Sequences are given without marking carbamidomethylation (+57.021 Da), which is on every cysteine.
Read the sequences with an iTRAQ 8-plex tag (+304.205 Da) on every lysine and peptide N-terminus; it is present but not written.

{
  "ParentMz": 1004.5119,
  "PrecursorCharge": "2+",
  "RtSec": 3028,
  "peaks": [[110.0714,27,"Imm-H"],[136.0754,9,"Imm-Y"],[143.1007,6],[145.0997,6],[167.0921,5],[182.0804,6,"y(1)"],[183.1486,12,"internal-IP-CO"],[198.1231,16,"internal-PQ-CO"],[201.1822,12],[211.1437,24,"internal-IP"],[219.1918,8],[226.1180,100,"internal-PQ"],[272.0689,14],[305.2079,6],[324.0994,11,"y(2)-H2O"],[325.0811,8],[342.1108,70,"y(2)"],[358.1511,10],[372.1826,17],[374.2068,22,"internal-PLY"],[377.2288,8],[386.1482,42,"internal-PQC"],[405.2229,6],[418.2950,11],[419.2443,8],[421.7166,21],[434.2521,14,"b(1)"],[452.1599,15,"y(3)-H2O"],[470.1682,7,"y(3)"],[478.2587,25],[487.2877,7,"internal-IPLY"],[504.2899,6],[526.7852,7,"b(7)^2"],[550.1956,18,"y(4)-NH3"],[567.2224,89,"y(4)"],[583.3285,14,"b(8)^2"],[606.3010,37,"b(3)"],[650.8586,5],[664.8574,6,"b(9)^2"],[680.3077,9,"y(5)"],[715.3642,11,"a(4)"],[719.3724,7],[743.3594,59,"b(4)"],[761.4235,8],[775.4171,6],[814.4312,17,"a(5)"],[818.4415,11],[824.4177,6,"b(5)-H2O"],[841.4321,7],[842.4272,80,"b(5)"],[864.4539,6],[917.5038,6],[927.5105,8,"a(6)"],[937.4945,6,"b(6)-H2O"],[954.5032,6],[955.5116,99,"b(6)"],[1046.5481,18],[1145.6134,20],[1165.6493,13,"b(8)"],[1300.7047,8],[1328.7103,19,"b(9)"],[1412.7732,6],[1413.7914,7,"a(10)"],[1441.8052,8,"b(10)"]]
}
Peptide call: EGDHVIPLYIPQCY [0.99]
Mods: only the fixed ones; Formula: C85[13C]7H138N21[15N]O26S; Calculated mass: 2007.0079 Da; Termini: one end was not made by the enzyme

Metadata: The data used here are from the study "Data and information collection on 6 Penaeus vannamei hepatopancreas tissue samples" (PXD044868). Species sampled: Penaeus vannamei. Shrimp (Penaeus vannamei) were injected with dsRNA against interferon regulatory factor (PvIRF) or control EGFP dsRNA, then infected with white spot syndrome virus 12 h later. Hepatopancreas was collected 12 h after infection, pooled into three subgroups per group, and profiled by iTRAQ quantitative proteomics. Sample conditions: material: hepatopancreas; treatment: white spot syndrome virus infection; time: 12 h post infection. Cleavage enzyme: trypsin. Spectra from Q Exactive HF.